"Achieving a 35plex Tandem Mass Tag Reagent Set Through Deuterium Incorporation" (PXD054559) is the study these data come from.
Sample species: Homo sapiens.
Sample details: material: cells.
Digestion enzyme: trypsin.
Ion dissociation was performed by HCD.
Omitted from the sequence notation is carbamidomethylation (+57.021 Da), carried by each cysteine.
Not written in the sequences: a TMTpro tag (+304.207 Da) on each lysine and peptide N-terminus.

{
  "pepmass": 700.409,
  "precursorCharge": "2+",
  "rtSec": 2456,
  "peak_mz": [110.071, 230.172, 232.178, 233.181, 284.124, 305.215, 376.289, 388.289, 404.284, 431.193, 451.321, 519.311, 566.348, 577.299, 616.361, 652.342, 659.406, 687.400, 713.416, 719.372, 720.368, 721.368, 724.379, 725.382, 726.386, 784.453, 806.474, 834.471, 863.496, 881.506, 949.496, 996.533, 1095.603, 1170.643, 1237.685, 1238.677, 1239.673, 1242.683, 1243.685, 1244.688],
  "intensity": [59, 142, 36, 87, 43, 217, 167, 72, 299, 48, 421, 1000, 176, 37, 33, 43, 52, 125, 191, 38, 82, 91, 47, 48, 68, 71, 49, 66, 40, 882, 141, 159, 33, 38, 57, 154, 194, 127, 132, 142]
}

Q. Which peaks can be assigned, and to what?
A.
ion	m/z
y1	451.321
y2	566.348
y3	713.416
y4	784.453
y5	881.506
y6	996.533
b1	404.284
b2	519.311
b3	616.361
b4	687.400
b5	834.471
b6	949.496
y5-H2O	863.496
a1	376.289
a4	659.406
a5	806.474
internal-DPA	284.124
internal-DPAF	431.193
tag ion	305.215

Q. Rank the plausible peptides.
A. VDPAFDK, probability 99%

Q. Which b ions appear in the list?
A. b1, b2, b3, b4, b5 and b6.

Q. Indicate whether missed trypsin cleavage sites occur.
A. No site was missed.